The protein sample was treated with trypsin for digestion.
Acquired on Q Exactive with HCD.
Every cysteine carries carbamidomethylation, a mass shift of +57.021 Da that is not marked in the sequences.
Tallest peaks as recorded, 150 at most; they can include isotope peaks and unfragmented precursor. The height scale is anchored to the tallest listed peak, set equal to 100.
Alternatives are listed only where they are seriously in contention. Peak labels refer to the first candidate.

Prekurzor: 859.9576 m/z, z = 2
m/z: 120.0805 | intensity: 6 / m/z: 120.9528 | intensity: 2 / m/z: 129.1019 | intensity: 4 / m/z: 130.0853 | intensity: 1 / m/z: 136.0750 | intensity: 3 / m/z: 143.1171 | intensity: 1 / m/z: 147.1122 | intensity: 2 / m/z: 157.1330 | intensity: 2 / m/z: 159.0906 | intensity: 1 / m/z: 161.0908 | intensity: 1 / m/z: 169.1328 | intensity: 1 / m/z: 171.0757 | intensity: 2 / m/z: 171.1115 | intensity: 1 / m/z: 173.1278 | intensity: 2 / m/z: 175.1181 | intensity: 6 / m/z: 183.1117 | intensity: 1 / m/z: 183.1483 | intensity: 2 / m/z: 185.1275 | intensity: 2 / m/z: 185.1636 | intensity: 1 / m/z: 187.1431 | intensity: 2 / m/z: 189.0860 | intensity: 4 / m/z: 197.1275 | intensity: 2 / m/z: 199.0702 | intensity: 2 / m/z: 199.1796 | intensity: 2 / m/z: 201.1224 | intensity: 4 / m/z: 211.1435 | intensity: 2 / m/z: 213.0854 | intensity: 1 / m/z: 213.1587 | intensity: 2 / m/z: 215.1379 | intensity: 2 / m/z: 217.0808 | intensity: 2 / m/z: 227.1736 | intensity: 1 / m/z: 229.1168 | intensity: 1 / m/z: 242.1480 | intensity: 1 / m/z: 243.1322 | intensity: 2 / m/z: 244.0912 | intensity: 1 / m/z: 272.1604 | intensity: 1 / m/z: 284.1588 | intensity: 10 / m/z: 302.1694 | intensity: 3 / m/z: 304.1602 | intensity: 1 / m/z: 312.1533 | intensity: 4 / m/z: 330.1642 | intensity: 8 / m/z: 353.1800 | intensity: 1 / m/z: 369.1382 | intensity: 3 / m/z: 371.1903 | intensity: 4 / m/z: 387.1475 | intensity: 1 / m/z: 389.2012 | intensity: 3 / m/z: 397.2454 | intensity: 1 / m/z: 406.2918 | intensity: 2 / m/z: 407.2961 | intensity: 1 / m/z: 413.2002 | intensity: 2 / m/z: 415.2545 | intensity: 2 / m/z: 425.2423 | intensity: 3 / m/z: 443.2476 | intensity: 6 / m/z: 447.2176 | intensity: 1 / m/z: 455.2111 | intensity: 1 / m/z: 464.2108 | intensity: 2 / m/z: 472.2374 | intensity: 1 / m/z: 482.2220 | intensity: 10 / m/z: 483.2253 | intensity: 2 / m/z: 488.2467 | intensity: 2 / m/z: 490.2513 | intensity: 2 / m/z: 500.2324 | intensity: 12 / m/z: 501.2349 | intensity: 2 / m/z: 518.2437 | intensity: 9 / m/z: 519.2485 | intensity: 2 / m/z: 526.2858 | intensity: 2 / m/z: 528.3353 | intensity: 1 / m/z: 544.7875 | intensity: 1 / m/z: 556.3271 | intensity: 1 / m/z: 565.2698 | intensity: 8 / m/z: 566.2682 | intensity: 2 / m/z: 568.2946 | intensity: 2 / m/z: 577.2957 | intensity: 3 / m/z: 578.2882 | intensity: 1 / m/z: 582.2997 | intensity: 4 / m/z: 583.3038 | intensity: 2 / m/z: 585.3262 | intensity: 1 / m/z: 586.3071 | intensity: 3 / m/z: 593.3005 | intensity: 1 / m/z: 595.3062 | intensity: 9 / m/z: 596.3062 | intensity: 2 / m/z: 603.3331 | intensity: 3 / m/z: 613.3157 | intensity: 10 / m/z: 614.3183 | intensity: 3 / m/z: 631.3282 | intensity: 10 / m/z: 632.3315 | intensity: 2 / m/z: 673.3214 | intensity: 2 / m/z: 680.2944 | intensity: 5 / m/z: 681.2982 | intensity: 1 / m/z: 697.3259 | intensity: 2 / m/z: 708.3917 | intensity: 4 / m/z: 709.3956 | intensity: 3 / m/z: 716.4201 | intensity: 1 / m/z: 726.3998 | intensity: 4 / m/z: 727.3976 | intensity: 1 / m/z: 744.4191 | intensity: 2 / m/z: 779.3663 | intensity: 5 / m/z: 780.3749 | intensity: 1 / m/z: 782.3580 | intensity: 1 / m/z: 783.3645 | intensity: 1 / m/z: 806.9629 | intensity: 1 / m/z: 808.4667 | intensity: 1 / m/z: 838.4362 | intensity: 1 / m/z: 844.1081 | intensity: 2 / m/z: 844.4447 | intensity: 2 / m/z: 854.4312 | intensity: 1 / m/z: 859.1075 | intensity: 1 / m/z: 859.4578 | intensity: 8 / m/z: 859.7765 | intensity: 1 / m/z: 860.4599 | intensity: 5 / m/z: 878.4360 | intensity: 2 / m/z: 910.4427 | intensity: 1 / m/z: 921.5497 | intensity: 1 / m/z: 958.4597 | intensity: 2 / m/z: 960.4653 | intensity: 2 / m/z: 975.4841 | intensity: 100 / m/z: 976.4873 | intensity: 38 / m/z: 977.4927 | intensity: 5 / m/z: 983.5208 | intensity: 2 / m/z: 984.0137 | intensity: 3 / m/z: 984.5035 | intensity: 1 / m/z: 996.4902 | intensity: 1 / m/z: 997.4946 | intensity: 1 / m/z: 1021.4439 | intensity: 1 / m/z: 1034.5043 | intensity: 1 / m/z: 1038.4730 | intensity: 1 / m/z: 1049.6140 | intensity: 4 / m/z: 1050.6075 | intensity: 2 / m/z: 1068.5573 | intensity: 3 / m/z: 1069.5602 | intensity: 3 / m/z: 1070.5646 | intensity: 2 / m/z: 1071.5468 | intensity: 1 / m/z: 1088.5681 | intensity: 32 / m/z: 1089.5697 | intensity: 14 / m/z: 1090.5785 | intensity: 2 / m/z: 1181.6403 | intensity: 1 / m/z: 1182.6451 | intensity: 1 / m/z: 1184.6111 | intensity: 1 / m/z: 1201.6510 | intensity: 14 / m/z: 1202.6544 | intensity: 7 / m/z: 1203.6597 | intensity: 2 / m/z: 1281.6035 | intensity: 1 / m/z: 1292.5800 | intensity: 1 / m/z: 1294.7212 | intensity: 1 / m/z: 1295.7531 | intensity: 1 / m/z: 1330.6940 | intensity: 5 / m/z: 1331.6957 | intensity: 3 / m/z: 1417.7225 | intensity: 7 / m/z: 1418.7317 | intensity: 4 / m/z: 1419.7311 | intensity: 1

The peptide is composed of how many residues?
It contains 15 residues.

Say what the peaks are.
175.1181 [y1], 304.1602 [y2], 565.2698 [y4], 680.2944 [y5], 779.3663 [y6], 878.4360 [y7], 975.4841 [y8], 488.2467 [y8++], 1088.5681 [y9], 544.7875 [y9++], 1201.6510 [y10], 1330.6940 [y11], 1417.7225 [y12], 189.0860 [b2], 302.1694 [b3], 389.2012 [b4], 518.2437 [b5], 631.3282 [b6], 958.4597 [y8-NH3], 1071.5468 [y9-NH3], 171.0757 [b2-H2O], 284.1588 [b3-H2O], 371.1903 [b4-H2O], 500.2324 [b5-H2O], 613.3157 [b6-H2O], 726.3998 [b7-H2O], 161.0908 [a2], 490.2513 [a5], 603.3331 [a6], 169.1328 [int. PV-CO], 173.1278 [int. LS-CO], 183.1117 [int. LS-H2O], 183.1483 [int. LP-CO], 187.1431 [int. TL-CO], 197.1275 [int. PV], 199.0702 [int. SE-H2O], 199.1796 [int. IL-CO], 201.1224 [int. LS], 211.1435 [int. LP], 215.1379 [int. TL], 217.0808 [int. SE], 227.1736 [int. IL], 243.1322 [int. EI], 312.1533 [int. LSE-H2O], 330.1642 [int. LSE], 443.2476 [int. LSEI], 120.0805 [Imm-F], 501.2349 [b5-H2O M+1], 519.2485 [b5 M+1], 566.2682 [y4 M+1], 614.3183 [b6-H2O M+1], 632.3315 [b6 M+1], 681.2982 [y5 M+1], 727.3976 [b7-H2O M+1], 780.3749 [y6 M+1], 976.4873 [y8 M+1], 977.4927 [y8 M+2], 1089.5697 [y9 M+1], 1090.5785 [y9 M+2], 1202.6544 [y10 M+1], 1203.6597 [y10 M+2], 1331.6957 [y11 M+1], 1418.7317 [y12 M+1], 1419.7311 [y12 M+2]

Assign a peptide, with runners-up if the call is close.
STLSEILPVVDNFER [90%]

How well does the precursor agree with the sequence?
The calculated m/z comes out at 859.9516, for an error of +7.0 ppm.

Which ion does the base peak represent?
What appears at m/z 975.4841 is y8, namely the last 8 residues (PVVDNFER), charge 1+.

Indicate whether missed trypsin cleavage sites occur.
None were missed.